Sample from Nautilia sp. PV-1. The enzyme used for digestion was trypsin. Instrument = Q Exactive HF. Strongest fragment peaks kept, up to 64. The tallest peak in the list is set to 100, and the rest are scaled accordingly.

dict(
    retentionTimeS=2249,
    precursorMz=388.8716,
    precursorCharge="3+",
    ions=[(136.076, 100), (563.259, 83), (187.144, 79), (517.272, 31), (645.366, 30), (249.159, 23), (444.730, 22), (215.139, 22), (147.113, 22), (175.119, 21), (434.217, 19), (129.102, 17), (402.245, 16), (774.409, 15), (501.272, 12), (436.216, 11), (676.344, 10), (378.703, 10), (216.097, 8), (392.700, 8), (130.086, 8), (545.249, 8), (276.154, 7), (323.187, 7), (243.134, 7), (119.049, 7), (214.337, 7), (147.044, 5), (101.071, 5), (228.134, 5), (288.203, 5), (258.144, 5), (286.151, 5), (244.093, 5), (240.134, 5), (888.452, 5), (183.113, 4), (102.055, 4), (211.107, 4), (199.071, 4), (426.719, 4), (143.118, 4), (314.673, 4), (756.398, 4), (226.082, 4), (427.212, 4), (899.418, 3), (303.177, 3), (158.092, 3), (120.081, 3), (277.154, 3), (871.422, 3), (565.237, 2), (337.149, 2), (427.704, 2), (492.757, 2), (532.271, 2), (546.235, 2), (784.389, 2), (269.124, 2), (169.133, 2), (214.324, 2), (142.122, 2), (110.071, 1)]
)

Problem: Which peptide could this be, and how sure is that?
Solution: YLNEKDNIR
Confidence in the match: 0.99
Other candidates: n/a

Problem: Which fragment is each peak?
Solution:
y1: 175.119
y2: 288.203
y3: 402.245
y4: 517.272
y5: 645.366
y5^2: 323.187
y6: 774.409
y7: 888.452
y7^2: 444.730
y8^2: 501.272
b2: 277.154
y1-NH3: 158.092
y5-NH3^2: 314.673
y6-H2O: 756.398
y6-H2O^2: 378.703
y7-NH3: 871.422
y7-NH3^2: 436.216
y8-NH3^2: 492.757
a2: 249.159
internal NE-CO: 216.097
internal NE-H2O: 226.082
internal LN: 228.134
internal EK-H2O: 240.134
internal NE: 244.093
internal EK: 258.144
immonium E: 102.055
immonium Y: 136.076

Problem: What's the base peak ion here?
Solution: The annotation at m/z 136.076 is immonium Y, which stands for the immonium ion of tyrosine.